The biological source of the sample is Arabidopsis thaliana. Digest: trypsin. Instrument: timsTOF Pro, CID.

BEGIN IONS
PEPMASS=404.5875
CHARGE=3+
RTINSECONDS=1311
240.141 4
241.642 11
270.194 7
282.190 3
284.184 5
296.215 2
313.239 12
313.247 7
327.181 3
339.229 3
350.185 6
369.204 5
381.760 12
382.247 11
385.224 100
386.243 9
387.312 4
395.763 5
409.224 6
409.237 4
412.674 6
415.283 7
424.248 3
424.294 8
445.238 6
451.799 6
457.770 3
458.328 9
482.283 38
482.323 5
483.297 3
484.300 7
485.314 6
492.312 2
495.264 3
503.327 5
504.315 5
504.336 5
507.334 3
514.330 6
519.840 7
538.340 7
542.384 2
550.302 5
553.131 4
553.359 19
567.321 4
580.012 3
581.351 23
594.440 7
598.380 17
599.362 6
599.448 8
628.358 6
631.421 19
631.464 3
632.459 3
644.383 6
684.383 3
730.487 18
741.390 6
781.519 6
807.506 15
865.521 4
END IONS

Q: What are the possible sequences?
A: RLDPVKVTGVK 99%

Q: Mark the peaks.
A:
ion	m/z
b3	385.224
b4	482.283
b5	581.351
y6	631.421
y7	730.487
b4^2	241.642
y4-18	386.243
internal PVKV	424.294
b2	270.194
y5-18	485.314
y5	503.327

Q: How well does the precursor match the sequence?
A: The deviation from the calculated m/z of 404.5872 is +0.8 ppm.